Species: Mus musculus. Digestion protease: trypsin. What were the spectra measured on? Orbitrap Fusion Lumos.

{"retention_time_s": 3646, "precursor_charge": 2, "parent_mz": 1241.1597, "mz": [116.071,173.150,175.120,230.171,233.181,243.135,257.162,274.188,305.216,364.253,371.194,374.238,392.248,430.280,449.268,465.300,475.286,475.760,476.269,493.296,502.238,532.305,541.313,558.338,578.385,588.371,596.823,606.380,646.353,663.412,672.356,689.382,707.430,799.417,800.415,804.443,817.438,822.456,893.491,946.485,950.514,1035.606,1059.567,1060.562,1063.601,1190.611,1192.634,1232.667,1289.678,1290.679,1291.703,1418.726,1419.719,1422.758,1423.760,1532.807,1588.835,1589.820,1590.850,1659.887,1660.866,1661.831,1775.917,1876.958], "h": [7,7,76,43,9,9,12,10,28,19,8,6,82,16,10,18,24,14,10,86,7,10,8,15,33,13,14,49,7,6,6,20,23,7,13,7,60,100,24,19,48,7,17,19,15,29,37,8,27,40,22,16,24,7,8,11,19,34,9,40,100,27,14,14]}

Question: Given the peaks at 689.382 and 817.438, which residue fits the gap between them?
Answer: The spacing of 128.056 matches glutamine (Q), whose residue mass is 128.059.

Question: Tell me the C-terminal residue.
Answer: Arginine (R).

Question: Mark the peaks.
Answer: 175.120 -> y1, 274.188 -> y2, 430.280 -> y4, 558.338 -> y5, 689.382 -> y6, 817.438 -> y7, 946.485 -> y8, 1059.567 -> y9, 1190.611 -> y10, 1289.678 -> y11, 1418.726 -> y12, 1588.835 -> y14, 392.248 -> b1, 493.296 -> b2, 606.380 -> b3, 707.430 -> b4, 822.456 -> b5, 893.491 -> b6, 950.514 -> b7, 1063.601 -> b8, 1192.634 -> b9, 1291.703 -> b10, 1422.758 -> b11, 257.162 -> y2-NH3, 541.313 -> y5-NH3, 672.356 -> y6-NH3, 800.415 -> y7-NH3, 475.286 -> b2-H2O, 588.371 -> b3-H2O, 804.443 -> b5-H2O, 1775.917 -> b14-NH3, 364.253 -> a1, 465.300 -> a2, 578.385 -> a3, 1035.606 -> a8, 243.135 -> int. LE, 371.194 -> int. LEQ, 502.238 -> int. MLEQ, 305.216 -> whole tag, 1060.562 -> y9 13C, 1290.679 -> y11 13C, 1419.719 -> y12 13C, 1423.760 -> b11 13C

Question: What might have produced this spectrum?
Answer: [TMTpro]-STITDAGLEVMLEQMQGVVR [99%]

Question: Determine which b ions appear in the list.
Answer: b1, b2, b3, b4, b5, b6, b7, b8, b9, b10 and b11.